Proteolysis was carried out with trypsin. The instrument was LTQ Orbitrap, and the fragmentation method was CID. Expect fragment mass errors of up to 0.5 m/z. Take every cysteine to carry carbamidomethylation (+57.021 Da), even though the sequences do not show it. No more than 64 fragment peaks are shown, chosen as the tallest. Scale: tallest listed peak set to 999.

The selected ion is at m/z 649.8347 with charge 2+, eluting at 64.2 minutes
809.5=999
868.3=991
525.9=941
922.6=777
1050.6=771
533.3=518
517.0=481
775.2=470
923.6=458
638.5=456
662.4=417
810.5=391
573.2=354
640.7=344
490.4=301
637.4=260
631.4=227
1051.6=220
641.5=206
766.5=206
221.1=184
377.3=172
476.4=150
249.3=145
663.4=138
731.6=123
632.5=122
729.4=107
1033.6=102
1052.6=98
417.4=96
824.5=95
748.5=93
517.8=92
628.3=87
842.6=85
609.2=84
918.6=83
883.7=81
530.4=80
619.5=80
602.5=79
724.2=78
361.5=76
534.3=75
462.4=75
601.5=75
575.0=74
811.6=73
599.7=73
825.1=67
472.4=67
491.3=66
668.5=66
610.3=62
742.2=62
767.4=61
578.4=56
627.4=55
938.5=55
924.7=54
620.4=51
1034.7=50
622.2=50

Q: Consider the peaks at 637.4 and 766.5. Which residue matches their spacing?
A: Spacing 129.1 -> glutamate (E), residue mass 129.0.

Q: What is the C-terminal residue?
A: Residue: lysine (K).

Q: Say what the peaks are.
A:
361.5 y3
476.4 y4
533.3 y5
662.4 y6
809.5 y7
922.6 y8
1050.6 y9
525.9 y9²⁺
249.3 b2
377.3 b3
490.4 b4
637.4 b5
766.5 b6
938.5 b8
1033.6 y9-NH3
472.4 b4-H2O
619.5 b5-H2O
748.5 b6-H2O
221.1 a2
462.4 a4
640.7 precursor-H2O²⁺
491.3 b4 iso1
534.3 y5 iso1
663.4 y6 iso1
767.4 b6 iso1
810.5 y7 iso1
923.6 y8 iso1
1034.7 y9-NH3 iso1
1051.6 y9 iso1

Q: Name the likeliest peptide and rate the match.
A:
1) TFQLFEGDTLK [near certain, 99%]

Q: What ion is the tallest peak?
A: At m/z 809.5: y7, corresponding to the last 7 residues (FEGDTLK), charge 1+.

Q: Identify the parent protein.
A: CUB and sushi domain-containing protein 1 (Csmd1, Q923L3), residues 1148 to 1158.

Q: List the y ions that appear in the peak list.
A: y3, y4, y5, y6, y7, y8 and y9.

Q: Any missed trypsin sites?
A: There are none.